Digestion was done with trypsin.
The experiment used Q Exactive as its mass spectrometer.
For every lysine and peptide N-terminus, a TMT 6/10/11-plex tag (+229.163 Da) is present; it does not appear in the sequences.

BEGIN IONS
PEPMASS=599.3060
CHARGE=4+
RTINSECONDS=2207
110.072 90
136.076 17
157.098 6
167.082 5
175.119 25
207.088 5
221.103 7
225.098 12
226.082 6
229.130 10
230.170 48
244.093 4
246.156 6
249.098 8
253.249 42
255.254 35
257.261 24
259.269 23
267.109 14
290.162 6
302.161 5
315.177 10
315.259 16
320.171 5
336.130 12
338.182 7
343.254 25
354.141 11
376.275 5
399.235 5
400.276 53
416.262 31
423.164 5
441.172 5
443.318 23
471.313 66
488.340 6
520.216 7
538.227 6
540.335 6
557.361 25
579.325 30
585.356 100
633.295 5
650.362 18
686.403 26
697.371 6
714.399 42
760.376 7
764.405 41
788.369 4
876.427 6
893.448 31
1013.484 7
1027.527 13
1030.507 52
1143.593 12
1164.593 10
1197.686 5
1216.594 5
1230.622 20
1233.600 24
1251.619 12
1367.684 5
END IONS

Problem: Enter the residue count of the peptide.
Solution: Residues: 20.

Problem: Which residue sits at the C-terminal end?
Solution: Arginine, i.e. R.

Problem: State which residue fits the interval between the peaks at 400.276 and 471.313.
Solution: gap=71.037; residue=alanine (A); residue mass=71.037

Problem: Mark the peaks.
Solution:
- y1 +R, 175.119
- y2 +A, 246.156
- y4 +GL, 416.262
- y5 +Y, 579.325
- y6 +A, 650.362
- y7 +N, 764.405
- y8 +E, 893.448
- y9 +H, 1030.507
- y10 +I, 1143.593
- y11 +S, 1230.622
- y12 +H, 1367.684
- b1 +I, 343.254
- b2 +G, 400.276
- b3 +A, 471.313
- b4 +N, 585.356
- b5 +E, 714.399
- b8 +PSE, 1027.527
- b9 +H, 1164.593
- b10 +S, 1251.619
- y2-NH3, 229.130
- y4-NH3, 399.235
- y8-NH3, 876.427
- y9-NH3, 1013.484
- b5-NH3, 697.371
- b10-H2O, 1233.600
- a1, 315.259
- a3, 443.318
- a4, 557.361
- a5, 686.403
- int HS-H2O, 207.088
- int HS, 225.098
- int NE-H2O, 226.082
- int NE, 244.093
- int EH-H2O, 249.098
- int EH, 267.109
- int HSI-H2O, 320.171
- int SEH-H2O, 336.130
- int HSI, 338.182
- int SEH, 354.141
- int SEHS, 441.172
- int PSEHS, 538.227
- immonium H, 110.072
- immonium Y, 136.076
- tag ion, 230.170

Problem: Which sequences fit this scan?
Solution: IGANEPSEHSIHENAYGLAR (confidence 99%)

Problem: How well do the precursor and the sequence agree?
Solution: From the calculated m/z, 599.3054, an error of +0.9 ppm follows.

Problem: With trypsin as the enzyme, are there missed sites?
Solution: None were missed.